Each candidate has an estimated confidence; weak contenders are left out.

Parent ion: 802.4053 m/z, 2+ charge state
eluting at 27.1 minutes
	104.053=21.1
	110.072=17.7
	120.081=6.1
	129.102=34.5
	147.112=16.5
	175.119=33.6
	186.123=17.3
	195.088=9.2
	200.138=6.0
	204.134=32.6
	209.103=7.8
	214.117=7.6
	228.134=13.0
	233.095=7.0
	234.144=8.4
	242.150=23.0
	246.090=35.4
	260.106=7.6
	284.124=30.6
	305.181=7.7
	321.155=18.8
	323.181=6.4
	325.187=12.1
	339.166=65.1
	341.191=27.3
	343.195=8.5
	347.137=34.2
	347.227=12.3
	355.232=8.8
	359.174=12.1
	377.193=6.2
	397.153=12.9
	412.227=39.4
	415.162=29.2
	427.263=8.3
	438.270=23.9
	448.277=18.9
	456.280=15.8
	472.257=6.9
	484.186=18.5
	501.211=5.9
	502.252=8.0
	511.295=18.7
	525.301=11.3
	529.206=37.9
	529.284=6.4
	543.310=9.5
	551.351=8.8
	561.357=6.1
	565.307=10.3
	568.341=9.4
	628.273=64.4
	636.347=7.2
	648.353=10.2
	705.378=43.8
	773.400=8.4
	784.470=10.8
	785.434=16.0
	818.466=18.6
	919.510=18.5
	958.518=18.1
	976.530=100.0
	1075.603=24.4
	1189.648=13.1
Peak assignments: 147.112: y1 +K | 204.134: y2 +G | 341.191: y3 +H | 412.227: y4 +A | 511.295: y5 +V | 648.353: y6 +H | 705.378: y7 +G | 818.466: y8 +I | 919.510: y9 +T | 976.530: y10 +G | 1075.603: y11 +V | 1189.648: y12 +N | 284.124: b3 +(pyro)-QAT | 415.162: b4 +M | 529.206: b5 +N | 628.273: b6 +V | 129.102: y1-H2O | 186.123: y2-H2O | 323.181: y3-H2O | 958.518: y10-H2O | 397.153: b4-H2O | 501.211: a5 | 195.088: internal GH | 209.103: internal AH | 214.117: internal NV | 233.095: internal TM | 246.090: internal MN | 347.137: internal TMN | 104.053: imm. M | 110.072: imm. H
Likeliest peptide: (pyro)-QATMNVGTIGHVAHGK
Est. probability: 99%
Chemical formula: C68H110N22O21S | Calculated mass: 1602.7937 Da

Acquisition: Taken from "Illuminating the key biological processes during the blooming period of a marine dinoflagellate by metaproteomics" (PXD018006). Taxon: Prorocentrum donghaiense. Sample conditions: material: cells (field phytoplankton); setting: coastal sea, dinoflagellate bloom area; extract: tryptic peptides, high-pH reversed-phase fraction. Digestion protease: trypsin. Acquired on Q Exactive HF with HCD.